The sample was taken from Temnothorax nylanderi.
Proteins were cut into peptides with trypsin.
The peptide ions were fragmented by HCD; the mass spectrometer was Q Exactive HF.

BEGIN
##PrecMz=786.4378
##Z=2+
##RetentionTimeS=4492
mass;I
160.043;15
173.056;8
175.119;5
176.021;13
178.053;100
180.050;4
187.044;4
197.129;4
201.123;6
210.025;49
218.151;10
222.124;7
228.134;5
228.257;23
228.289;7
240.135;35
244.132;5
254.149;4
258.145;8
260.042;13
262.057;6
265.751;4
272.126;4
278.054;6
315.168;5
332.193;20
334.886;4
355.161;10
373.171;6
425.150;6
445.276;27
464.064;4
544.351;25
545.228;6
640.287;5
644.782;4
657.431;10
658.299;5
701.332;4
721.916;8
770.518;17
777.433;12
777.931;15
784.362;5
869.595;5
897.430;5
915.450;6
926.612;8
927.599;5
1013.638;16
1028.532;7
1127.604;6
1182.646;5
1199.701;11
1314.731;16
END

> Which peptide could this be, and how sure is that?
{"EKDGESGVLIVLNAK": "very strong, 99%"}

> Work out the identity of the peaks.
DG internal: 173.056
y2-17: 201.123
y2: 218.151
LN internal: 228.134
b2-18: 240.135
KD internal: 244.132
b2: 258.145
y3-17: 315.168
y3: 332.193
b3-18: 355.161
b3: 373.171
y4: 445.276
y5: 544.351
y6: 657.431
y14^2: 721.916
y7: 770.518
precursor-18^2: 777.433
precursor-17^2: 777.931
b8-18: 784.362
y8: 869.595
b9-18: 897.430
b9: 915.450
y9: 926.612
y10: 1013.638
b10: 1028.532
b11: 1127.604
y12: 1199.701
y13: 1314.731

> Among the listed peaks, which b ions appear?
b2, b3, b9, b10 and b11.

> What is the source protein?
Apolipophorins (LOC112453878, A0A6J1PMU0, Temnothorax curvispinosus), residues 2026 to 2040 (shared; other genes: 1).

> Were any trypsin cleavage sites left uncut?
Missed cleavage count: 1; located after K2.

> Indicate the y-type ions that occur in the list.
y2, y3, y4, y5, y6, y7, y8, y9, y10, y12, y13 and y14.